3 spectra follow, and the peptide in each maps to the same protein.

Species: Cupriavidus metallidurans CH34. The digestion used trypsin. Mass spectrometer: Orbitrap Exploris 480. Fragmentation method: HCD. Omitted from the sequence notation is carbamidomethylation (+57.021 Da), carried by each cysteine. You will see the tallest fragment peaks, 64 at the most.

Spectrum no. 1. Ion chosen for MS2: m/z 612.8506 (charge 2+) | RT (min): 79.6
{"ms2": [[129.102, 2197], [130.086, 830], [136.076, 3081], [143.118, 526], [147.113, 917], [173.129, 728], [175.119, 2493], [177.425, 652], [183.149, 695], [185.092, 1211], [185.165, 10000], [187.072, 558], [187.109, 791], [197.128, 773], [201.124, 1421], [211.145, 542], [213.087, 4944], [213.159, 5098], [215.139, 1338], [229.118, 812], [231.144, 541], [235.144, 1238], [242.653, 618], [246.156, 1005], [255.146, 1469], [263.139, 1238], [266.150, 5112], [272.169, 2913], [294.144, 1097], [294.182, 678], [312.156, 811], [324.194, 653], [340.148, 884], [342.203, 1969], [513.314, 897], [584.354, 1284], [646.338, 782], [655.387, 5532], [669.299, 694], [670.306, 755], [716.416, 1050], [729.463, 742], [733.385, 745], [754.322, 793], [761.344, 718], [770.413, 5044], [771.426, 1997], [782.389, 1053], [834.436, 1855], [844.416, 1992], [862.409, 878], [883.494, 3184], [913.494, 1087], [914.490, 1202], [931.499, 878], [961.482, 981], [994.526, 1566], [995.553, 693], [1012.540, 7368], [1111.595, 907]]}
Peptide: LVELDAAQLPR (confidence 99%)
Interpreted peaks: 175.119 = y1+, 183.149 = internal-LP-CO, 185.165 = a2+, 187.072 = internal-DA, 201.124 = internal-VE-CO, 211.145 = internal-LP, 213.159 = b2+, 229.118 = internal-VE, 255.146 = y2-NH3+, 272.169 = y2+, 324.194 = b3-H2O+, 342.203 = b3+, 513.314 = y4+, 584.354 = y5+, 655.387 = y6+, 770.413 = y7+, 883.494 = y8+, 994.526 = y9-H2O+, 1012.540 = y9+, 1111.595 = y10+

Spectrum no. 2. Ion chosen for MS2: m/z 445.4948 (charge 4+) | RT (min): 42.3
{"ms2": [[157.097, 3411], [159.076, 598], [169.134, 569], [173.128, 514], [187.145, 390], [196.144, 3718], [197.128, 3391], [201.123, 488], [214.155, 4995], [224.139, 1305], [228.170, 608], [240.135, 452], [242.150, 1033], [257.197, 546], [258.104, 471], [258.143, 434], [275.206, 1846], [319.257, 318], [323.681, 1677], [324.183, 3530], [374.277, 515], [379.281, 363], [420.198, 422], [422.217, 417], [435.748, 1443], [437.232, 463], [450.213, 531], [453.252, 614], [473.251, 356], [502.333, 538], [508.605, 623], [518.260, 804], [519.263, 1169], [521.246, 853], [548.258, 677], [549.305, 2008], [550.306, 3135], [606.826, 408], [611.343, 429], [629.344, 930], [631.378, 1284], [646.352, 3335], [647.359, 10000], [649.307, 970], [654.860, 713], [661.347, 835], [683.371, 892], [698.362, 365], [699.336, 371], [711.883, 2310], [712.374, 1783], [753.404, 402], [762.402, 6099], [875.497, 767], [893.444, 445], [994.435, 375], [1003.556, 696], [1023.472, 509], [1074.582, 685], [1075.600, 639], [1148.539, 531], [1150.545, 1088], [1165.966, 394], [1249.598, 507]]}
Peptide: VGVTGGPHAQIMEQVKK (confidence 99%)
Interpreted peaks: 157.097 = b2+, 228.170 = a3+, 240.135 = internal-GVT-H2O, 257.197 = y2-H2O+, 258.143 = internal-GVT, 275.206 = y2+, 374.277 = y3+, 453.252 = b6-H2O+, 502.333 = y4+, 508.605 = y14+++, 550.306 = b7-H2O+, 631.378 = y5+, 646.352 = y11-NH3++, 654.860 = y11++, 683.371 = y12++, 711.883 = y13++, 753.404 = y14-H2O++, 762.402 = y14++, 875.497 = y7+, 1003.556 = y8+, 1074.582 = y9+

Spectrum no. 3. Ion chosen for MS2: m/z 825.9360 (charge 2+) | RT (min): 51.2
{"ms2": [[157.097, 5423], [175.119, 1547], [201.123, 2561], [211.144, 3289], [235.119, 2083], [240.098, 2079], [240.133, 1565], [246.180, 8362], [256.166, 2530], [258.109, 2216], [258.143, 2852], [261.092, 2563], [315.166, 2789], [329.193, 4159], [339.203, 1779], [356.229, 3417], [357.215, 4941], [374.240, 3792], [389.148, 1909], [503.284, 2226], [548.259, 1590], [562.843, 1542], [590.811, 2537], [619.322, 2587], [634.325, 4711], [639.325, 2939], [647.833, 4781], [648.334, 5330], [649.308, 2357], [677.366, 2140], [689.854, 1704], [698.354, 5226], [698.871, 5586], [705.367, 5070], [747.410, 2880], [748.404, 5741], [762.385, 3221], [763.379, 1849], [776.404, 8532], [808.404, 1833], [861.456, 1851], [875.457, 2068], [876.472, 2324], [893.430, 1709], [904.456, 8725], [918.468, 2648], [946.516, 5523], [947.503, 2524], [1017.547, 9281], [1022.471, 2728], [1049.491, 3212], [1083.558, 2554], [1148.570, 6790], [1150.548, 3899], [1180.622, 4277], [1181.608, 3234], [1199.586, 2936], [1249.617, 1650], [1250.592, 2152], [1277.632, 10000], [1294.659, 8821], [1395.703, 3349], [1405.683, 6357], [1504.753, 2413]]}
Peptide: VGVTGGPHAQIMEQVK (confidence 99%)
Interpreted peaks: 157.097 = b2+, 201.123 = internal-VT, 235.119 = internal-PH, 240.098 = internal-EQ-H2O, 240.133 = internal-GVT-H2O, 246.180 = y2+, 256.166 = b3+, 258.109 = internal-EQ, 258.143 = internal-GVT, 261.092 = internal-ME, 315.166 = internal-GVTG, 339.203 = b4-H2O+, 356.229 = y3-H2O+, 357.215 = b4+, 374.240 = y3+, 389.148 = internal-MEQ, 503.284 = y4+, 590.811 = y10++, 619.322 = y11++, 634.325 = y5+, 639.325 = b13++, 647.833 = y12++, 648.334 = y12++ isotope, 689.854 = y13-NH3++, 698.354 = y13++, 705.367 = b8+, 747.410 = y6+, 776.404 = b9+, 875.457 = y7+, 876.472 = a10+, 904.456 = b10+, 946.516 = y8+, 1017.547 = b11+, 1083.558 = y9+, 1148.570 = b12+, 1180.622 = y10+, 1277.632 = b13+, 1294.659 = y12+, 1395.703 = y13+, 1405.683 = b14+, 1504.753 = b15+

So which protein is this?
DL-methionine transporter subunit periplasmic-binding component of ABC superfamily (metQ, Q1LQF4).

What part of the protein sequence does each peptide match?
VGVTGGPHAQIMEQVK (31-46), VGVTGGPHAQIMEQVKK (31-47), LVELDAAQLPR (174-184).

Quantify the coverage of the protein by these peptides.
Of 264 residues, they cover 28 (11%).